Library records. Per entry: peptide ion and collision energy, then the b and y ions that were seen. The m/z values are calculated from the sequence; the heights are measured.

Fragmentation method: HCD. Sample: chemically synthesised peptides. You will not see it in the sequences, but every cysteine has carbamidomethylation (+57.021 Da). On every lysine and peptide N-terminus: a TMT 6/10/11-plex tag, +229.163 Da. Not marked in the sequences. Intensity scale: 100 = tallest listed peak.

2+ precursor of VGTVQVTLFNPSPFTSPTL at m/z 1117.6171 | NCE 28
(233.150, 9.00) (y2)
(329.239, 3.00) (b1)
(330.202, 98.00) (y3)
(417.234, 28.00) (y4)
(487.308, 1.00) (b3)
(518.282, 8.00) (y5)
(586.376, 8.00) (b4)
(714.435, 13.00) (b5)
(762.403, 60.99) (y7)
(813.503, 27.00) (b6)
(849.435, 4.00) (y8)
(914.551, 24.00) (b7)
(946.488, 45.00) (y9)
(1027.635, 37.01) (b8)
(1060.531, 18.99) (y10)
(1174.703, 71.00) (b9)
(1207.599, 4.00) (y11)
(1288.746, 100.00) (b10)
(1320.683, 2.00) (y12)
(1385.799, 3.00) (b11)
(1472.831, 50.98) (b12)
(1716.952, 6.00) (b14)
(1818.000, 2.00) (b15)
(1905.032, 6.00) (b16)

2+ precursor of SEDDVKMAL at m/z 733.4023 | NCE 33
(317.202, 16.00) (b1)
(446.245, 20.00) (b2)
(561.272, 60.01) (b3)
(566.816, 72.02) (b6++)
(632.336, 89.99) (b7++)
(667.855, 100.00) (b8++)
(676.299, 95.02) (b4)
(691.437, 21.00) (y4)
(775.367, 18.01) (b5)
(790.506, 58.98) (y5)
(905.533, 36.01) (y6)
(1020.560, 14.00) (y7)
(1149.602, 10.00) (y8)

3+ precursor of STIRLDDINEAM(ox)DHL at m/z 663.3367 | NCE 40
(132.102, 4.00) (y1)
(269.161, 39.99) (y2)
(317.202, 5.00) (b1)
(344.221, 15.00) (b4++)
(384.188, 9.00) (y3)
(418.250, 13.00) (b2)
(458.277, 50.00) (b6++)
(515.790, 100.00) (b7++)
(531.334, 13.00) (b3)
(572.332, 16.00) (b8++)
(602.260, 2.00) (y5)
(629.354, 52.00) (b9++)
(693.875, 79.00) (b10++)
(729.393, 42.99) (b11++)
(860.425, 4.00) (b13++)
(915.546, 4.00) (b6)
(1030.573, 6.00) (b7)
(1143.657, 3.00) (b8)

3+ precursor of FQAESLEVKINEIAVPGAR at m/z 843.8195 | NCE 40
(175.119, 60.99) (y1)
(246.156, 4.00) (y2)
(303.178, 4.00) (y3)
(377.239, 49.00) (b1)
(400.230, 100.00) (y4)
(499.299, 17.00) (y5)
(505.297, 52.98) (b2)
(570.336, 28.00) (y6)
(576.334, 25.00) (b3)
(683.420, 39.99) (y7)
(698.927, 12.00) (y11++)
(705.377, 39.99) (b4)
(745.935, 47.00) (b9++)
(748.462, 18.99) (y12++)
(792.409, 41.99) (b5)
(802.477, 16.00) (b10++)
(812.462, 18.99) (y8)
(812.983, 7.00) (y13++)
(859.498, 22.00) (b11++)
(869.525, 6.00) (y14++)
(905.493, 21.00) (b6)
(913.041, 13.00) (y15++)
(924.019, 58.98) (b12++)
(926.505, 39.99) (y9)
(977.562, 7.00) (y16++)
(980.561, 22.00) (b13++)
(1013.081, 11.00) (y17++)
(1016.080, 27.00) (b14++)
(1034.536, 48.00) (b7)
(1039.589, 37.01) (y10)
(1065.614, 6.00) (b15++)
(1077.110, 8.00) (y18++)
(1133.604, 24.00) (b8)
(1142.651, 5.00) (b17++)
(1178.170, 12.00) (b18++)
(1396.847, 12.00) (y11)
(1495.916, 7.00) (y12)
(1624.958, 6.00) (y13)
(1738.042, 2.00) (y14)
(1825.074, 3.00) (y15)

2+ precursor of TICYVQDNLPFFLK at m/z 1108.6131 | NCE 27
(331.218, 26.00) (b1)
(376.276, 83.01) (y1)
(444.302, 42.99) (b2)
(489.360, 37.99) (y2)
(604.333, 28.00) (b3)
(636.428, 26.00) (y3)
(767.396, 30.00) (b4)
(783.497, 4.00) (y4)
(866.464, 42.99) (b5)
(880.549, 100.00) (y5)
(943.508, 2.00) (y13++)
(993.633, 13.00) (y6)
(994.523, 18.99) (b6)
(1222.703, 11.00) (y8)
(1223.593, 16.00) (b8)
(1336.677, 42.99) (b9)
(1350.762, 15.00) (y9)
(1433.730, 2.00) (b10)
(1449.830, 8.00) (y10)
(1580.798, 3.00) (b11)
(1612.894, 3.00) (y11)
(1727.866, 3.00) (b12)
(1772.924, 2.00) (y12)
(1840.951, 2.00) (b13)

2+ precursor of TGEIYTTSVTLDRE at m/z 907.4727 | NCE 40
(148.060, 2.00) (y1)
(304.162, 100.00) (y2)
(331.218, 21.00) (b1)
(388.239, 15.00) (b2)
(419.188, 7.00) (y3)
(517.282, 83.01) (b3)
(532.273, 6.00) (y4)
(630.366, 46.00) (b4)
(633.320, 6.00) (y5)
(732.389, 4.00) (y6)
(793.429, 26.00) (b5)
(819.421, 6.00) (y7)
(833.946, 2.00) (b13++)
(894.477, 11.00) (b6)
(920.468, 5.00) (y8)
(995.525, 5.00) (b7)
(1021.516, 6.00) (y9)
(1082.557, 6.00) (b8)
(1181.625, 1.00) (b9)
(1184.579, 8.00) (y10)
(1282.673, 1.00) (b10)
(1297.663, 5.00) (y11)
(1483.728, 3.00) (y13)
(1510.784, 1.00) (b12)

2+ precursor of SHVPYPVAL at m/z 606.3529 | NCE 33
(132.102, 3.00) (y1)
(203.139, 7.00) (y2)
(302.207, 1.00) (y3)
(317.202, 1.00) (b1)
(325.695, 12.00) (b4++)
(399.260, 26.00) (y4)
(407.226, 100.00) (b5++)
(454.261, 21.00) (b2)
(455.753, 23.00) (b6++)
(505.287, 23.00) (b7++)
(540.806, 8.00) (b8++)
(553.330, 75.00) (b3)
(562.324, 2.00) (y5)
(650.382, 5.00) (b4)
(659.376, 4.00) (y6)
(813.446, 52.00) (b5)
(1009.567, 2.00) (b7)

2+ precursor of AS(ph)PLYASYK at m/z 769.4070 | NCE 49
(301.207, 100.00) (b1)
(376.276, 46.00) (y1)
(539.339, 16.00) (y2)
(626.371, 16.00) (y3)
(678.343, 2.00) (b4)
(697.408, 11.00) (y4)
(860.472, 6.00) (y5)

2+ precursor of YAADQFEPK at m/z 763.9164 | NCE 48
(376.276, 38.99) (y1)
(393.234, 100.00) (b1)
(464.271, 54.98) (b2)
(473.328, 85.99) (y2)
(535.308, 20.00) (b3)
(602.371, 3.00) (y3)
(650.335, 77.00) (b4)
(749.440, 2.00) (y4)
(778.393, 18.99) (b5)
(925.462, 4.00) (b6)

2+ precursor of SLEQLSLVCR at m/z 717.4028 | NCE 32
(175.119, 100.00) (y1)
(317.202, 66.99) (b1)
(335.150, 18.99) (y2)
(430.286, 46.00) (b2)
(434.218, 13.00) (y3)
(547.302, 17.00) (y4)
(559.329, 71.00) (b3)
(634.334, 37.01) (y5)
(687.387, 73.00) (b4)
(747.418, 32.01) (y6)
(800.472, 45.00) (b5)
(875.477, 45.00) (y7)
(887.504, 54.98) (b6)
(1000.588, 56.01) (b7)
(1004.519, 45.00) (y8)
(1099.656, 50.98) (b8)
(1117.603, 41.99) (y9)
(1259.687, 33.01) (b9)

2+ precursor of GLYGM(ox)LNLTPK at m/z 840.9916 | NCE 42
(287.192, 38.99) (b1)
(376.276, 23.00) (y1)
(400.276, 39.99) (b2)
(473.328, 100.00) (y2)
(563.339, 17.00) (b3)
(574.376, 11.00) (y3)
(620.361, 23.00) (b4)
(687.460, 3.00) (y4)
(767.396, 3.00) (b5)
(801.503, 3.00) (y5)
(914.587, 2.00) (y6)
(994.523, 1.00) (b7)

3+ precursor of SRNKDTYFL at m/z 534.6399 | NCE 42
(132.102, 55.53) (y1)
(237.155, 38.88) (b2++)
(279.170, 66.64) (y2)
(294.177, 16.66) (b3++)
(317.202, 11.11) (b1)
(472.806, 11.11) (b4++)
(473.303, 27.76) (b2)
(530.319, 100.00) (b5++)
(580.843, 27.76) (b6++)
(587.346, 22.22) (b3)
(643.359, 22.22) (y8++)
(662.375, 22.22) (b7++)